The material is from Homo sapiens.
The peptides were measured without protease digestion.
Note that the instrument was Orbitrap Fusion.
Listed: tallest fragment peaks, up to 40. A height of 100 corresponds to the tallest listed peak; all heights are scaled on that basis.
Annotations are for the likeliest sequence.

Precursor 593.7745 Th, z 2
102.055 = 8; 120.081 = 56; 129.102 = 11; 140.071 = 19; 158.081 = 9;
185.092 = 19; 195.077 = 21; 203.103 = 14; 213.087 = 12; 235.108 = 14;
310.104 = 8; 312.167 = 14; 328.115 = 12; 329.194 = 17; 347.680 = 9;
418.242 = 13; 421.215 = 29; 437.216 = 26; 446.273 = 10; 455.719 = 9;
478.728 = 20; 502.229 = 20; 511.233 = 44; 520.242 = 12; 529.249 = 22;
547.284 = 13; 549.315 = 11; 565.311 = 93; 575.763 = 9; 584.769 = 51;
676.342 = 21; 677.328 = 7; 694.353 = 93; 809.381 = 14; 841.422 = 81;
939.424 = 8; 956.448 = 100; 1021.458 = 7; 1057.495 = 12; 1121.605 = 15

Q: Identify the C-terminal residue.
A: Phenylalanine [F].

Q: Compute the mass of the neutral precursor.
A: Applying (m/z − 1.00728) × 2 yields 1185.534 Da.

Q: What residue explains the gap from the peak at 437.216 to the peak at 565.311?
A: Gap of 128.095 observed, consistent with residue mass 128.095 for lysine (K).

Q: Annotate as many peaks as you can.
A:
437.22 → y3 +RDF
565.31 → y4 +K
694.35 → y5 +E
347.68 → y5(2+)
841.42 → y6 +F
421.22 → y6(2+)
956.45 → y7 +D
478.73 → y7(2+)
1057.50 → y8 +T
529.25 → y8(2+)
1021.46 → b8
511.23 → b8(2+)
676.34 → y5-H2O
677.33 → y5-NH3
939.42 → y7-NH3
520.24 → y8-H2O(2+)
213.09 → b2-H2O
328.12 → b3-H2O
502.23 → b8-H2O(2+)
102.06 → a1
203.10 → a2
584.77 → precursor-H2O(2+)
120.08 → immonium F

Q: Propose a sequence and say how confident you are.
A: ETDFEKRDF
Probability correct: 99%

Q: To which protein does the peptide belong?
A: DnaJ homolog subfamily C member 7 (DNAJC7, Q99615), residues 150 to 158.

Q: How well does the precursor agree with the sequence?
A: Since the calculated m/z is 593.7724, the error works out to +3.6 ppm.

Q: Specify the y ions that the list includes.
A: y3, y4, y5, y6, y7 and y8.